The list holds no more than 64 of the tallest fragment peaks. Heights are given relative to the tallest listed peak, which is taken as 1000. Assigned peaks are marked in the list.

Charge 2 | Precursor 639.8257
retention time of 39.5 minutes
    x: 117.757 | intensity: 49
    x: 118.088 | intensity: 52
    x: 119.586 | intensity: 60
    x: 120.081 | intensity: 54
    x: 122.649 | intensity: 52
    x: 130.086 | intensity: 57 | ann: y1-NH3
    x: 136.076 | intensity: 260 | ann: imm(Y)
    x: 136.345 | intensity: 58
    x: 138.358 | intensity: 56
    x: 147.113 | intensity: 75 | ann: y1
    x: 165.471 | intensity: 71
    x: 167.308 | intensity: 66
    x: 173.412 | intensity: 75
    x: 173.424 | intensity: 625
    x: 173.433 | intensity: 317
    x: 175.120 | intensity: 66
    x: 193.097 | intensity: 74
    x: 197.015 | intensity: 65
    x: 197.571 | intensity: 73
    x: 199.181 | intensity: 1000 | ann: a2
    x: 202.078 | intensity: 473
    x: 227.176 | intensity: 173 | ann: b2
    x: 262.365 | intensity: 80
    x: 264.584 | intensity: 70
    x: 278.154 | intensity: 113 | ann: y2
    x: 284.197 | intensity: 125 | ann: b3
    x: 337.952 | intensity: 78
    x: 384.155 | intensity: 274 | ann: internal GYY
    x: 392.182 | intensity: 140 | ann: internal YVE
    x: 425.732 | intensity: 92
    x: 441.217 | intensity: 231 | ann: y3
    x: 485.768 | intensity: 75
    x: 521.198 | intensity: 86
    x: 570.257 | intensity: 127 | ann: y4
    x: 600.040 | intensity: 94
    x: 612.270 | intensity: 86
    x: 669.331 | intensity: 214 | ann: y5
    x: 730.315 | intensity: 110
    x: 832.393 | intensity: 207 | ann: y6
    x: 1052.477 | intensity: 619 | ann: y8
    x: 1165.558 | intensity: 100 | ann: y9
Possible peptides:
1. LIGYYVEYMK, 0.99
Molecular formula: C62H91N11O16S
Precursor mass error: +0.2 ppm
Matched intensity: 55%
Cleavages seen: 9 of 9
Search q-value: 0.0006
Measured neutral mass: 1277.637 Da
Residues whose order the peaks leave open: none

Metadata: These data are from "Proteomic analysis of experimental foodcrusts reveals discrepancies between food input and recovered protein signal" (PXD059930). Protease used: trypsin. MS2 spectra: HCD, acquired on Orbitrap Fusion.